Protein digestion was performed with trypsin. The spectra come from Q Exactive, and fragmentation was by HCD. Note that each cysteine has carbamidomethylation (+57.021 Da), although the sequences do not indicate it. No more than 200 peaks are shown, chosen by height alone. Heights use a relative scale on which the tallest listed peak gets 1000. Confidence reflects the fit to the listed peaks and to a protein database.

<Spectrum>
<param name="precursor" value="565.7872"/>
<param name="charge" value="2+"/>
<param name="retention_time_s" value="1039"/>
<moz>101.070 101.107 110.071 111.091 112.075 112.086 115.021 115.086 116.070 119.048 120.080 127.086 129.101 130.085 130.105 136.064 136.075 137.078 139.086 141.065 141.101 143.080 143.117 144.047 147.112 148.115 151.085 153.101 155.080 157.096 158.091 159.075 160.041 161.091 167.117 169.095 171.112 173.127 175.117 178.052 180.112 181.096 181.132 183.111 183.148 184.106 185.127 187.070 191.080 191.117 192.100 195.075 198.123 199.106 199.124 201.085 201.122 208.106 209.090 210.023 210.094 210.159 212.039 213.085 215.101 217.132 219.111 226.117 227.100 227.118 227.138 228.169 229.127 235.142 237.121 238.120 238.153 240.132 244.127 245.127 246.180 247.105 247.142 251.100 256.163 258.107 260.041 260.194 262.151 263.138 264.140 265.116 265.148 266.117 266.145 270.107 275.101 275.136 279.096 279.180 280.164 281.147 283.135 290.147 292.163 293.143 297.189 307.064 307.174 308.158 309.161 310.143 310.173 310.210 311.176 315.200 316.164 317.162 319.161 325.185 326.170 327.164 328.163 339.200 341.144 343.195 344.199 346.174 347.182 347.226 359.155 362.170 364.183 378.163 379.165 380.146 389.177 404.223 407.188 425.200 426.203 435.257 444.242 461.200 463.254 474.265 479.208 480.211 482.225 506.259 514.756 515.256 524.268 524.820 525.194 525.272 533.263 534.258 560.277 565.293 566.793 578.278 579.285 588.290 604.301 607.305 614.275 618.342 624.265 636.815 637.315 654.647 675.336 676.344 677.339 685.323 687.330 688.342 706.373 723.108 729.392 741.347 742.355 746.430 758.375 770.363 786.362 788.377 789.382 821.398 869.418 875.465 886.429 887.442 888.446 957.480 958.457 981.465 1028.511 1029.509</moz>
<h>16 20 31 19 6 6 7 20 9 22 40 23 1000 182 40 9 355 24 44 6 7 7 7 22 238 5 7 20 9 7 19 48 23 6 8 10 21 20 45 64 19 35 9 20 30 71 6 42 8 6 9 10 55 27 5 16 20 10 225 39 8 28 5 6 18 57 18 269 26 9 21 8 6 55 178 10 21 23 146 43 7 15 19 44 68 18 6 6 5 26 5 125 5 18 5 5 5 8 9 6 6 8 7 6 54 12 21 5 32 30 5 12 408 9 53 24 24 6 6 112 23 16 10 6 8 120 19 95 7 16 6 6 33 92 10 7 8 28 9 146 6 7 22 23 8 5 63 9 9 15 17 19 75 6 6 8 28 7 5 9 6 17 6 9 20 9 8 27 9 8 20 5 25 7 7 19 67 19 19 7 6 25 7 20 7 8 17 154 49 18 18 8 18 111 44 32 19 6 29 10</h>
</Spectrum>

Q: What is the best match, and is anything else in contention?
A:
* DKVTYVDYK (high)

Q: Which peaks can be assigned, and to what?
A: [(147.11, "y1+"), (310.17, "y2+"), (425.20, "y3+"), (524.27, "y4+"), (687.33, "y5+"), (788.38, "y6+"), (887.44, "y7+"), (244.13, "b2+"), (343.20, "b3+"), (444.24, "b4+"), (607.31, "b5+"), (706.37, "b6+"), (821.40, "b7+"), (129.10, "y1-H2O+"), (130.09, "y1-NH3+"), (292.16, "y2-H2O+"), (407.19, "y3-H2O+"), (506.26, "y4-H2O+"), (770.36, "y6-H2O+"), (226.12, "b2-H2O+"), (227.10, "b2-NH3+"), (325.19, "b3-H2O+"), (326.17, "b3-NH3+"), (315.20, "a3+"), (346.17, "int. VTY-H2O"), (364.18, "int. VTY"), (378.16, "int. YVD"), (463.25, "int. VTYV"), (479.21, "int. TYVD"), (101.11, "K immonium"), (136.08, "Y immonium"), (130.11, "y1-H2O+ isotope"), (137.08, "Y immonium isotope"), (148.12, "y1+ isotope"), (227.12, "b2-H2O+ isotope"), (311.18, "y2+ isotope"), (344.20, "b3+ isotope"), (379.17, "int. YVD isotope"), (426.20, "y3+ isotope"), (480.21, "int. TYVD isotope"), (525.27, "y4+ isotope"), (789.38, "y6+ isotope"), (888.45, "y7+ isotope")]

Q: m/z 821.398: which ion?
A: The ion b7+ accounts for m/z 821.398: the first 7 residues (DKVTYVD), charge 1+.